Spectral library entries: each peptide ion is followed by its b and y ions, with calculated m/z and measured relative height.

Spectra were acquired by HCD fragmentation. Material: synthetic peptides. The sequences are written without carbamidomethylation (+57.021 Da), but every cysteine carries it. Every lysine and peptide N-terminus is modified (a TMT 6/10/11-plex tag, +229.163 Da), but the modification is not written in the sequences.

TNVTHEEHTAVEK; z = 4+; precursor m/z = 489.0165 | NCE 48
331.218	26 "b1"
376.276	54 "y1"
391.210	1 "y8(3+)"
391.722	22 "b5(2+)"
393.198	4 "b8(3+)"
445.261	100 "b2"
456.243	30 "b6(2+)"
505.318	64 "y2"
520.764	25 "b7(2+)"
544.329	42 "b3"
589.294	4 "b8(2+)"
604.387	24 "y3"
645.377	43 "b4"
675.424	11 "y4"
776.472	3 "y5"
782.436	7 "b5"
911.478	7 "b6"
1040.521	6 "b7"

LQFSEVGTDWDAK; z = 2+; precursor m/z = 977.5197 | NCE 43
343.254	97 "b1"
376.276	44 "y1"
447.313	100 "y2"
471.313	86 "b2"
562.340	15 "y3"
618.381	23 "b3"
705.413	23 "b4"
748.419	25 "y4"
834.456	48 "b5"
863.446	4 "y5"
933.524	10 "b6"
964.494	7 "y6"
990.546	6 "b7"
1021.515	11 "y7"
1206.620	5 "b9"

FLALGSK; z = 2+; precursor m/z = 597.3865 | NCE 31
376.276	21 "y1"
377.239	93 "b1"
463.308	20 "y2"
490.323	80 "b2"
520.329	100 "y3"
561.360	87 "b3"
633.413	77 "y4"
674.444	60 "b4"
704.450	78 "y5"
731.465	16 "b5"
817.534	69 "y6"

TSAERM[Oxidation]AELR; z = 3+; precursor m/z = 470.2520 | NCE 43
175.119	60 "y1"
288.203	100 "y2"
331.218	10 "b1"
387.719	21 "b5(2+)"
417.246	13 "y3"
418.250	30 "b2"
488.283	33 "y4"
489.287	44 "b3"
496.755	1 "b7(2+)"
539.769	2 "y9(2+)"
561.277	3 "b8(2+)"
618.330	27 "b4"

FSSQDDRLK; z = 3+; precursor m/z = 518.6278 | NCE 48
323.234	40 "y3(2+)"
376.276	100 "y1"
377.239	33 "b1"
380.748	40 "y4(2+)"
438.261	3 "y5(2+)"
464.271	29 "b2"
489.360	59 "y2"
551.303	21 "b3"
589.322	5 "y8(2+)"
679.361	9 "b4"
794.388	18 "b5"
909.415	11 "b6"